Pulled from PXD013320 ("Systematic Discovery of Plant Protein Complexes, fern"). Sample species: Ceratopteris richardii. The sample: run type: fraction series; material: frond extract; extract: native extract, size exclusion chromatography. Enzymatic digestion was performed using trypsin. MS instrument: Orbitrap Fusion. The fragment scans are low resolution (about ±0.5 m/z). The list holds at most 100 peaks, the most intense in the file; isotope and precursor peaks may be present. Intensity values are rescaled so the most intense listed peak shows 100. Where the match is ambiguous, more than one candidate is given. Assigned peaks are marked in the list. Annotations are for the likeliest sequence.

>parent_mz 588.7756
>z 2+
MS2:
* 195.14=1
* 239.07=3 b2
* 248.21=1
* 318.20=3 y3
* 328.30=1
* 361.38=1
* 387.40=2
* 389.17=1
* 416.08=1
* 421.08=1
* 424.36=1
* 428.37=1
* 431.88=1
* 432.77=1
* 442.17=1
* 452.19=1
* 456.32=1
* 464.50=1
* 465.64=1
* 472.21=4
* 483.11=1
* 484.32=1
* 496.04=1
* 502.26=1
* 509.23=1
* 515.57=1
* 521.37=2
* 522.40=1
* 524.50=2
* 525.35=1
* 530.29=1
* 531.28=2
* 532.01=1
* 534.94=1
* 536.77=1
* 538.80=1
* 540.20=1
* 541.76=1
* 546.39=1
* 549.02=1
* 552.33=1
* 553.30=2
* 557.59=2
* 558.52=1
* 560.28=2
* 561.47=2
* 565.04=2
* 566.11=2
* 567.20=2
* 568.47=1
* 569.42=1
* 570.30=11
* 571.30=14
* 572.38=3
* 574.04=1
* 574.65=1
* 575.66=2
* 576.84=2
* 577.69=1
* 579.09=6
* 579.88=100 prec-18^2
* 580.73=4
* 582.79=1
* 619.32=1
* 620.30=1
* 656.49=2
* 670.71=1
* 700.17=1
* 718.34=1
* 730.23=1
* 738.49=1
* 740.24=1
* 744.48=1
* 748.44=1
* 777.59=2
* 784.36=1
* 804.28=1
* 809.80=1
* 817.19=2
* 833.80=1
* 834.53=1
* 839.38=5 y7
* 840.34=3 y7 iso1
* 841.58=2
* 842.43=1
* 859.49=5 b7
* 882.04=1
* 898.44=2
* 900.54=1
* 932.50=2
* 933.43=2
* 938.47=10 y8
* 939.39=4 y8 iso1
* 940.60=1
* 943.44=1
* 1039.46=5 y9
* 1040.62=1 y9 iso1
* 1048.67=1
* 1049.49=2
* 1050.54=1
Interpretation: HTVGYWDNGK
Reliability: 99%
PTMs: none | Elemental formula: C53H73N15O16 | Calculated monoisotopic mass: 1175.5360 Da | Bonds covered: 4 of 9 | From protein: Succinate dehydrogenase [ubiquinone] flavoprotein subunit, mitochondrial (KP509_28G019200, A0A8T2RCQ0) | Protein's organism: Ceratopteris richardii | Neutral mass: 1175.537 Da | Order not shown by the fragments: G4-D7, N8-K10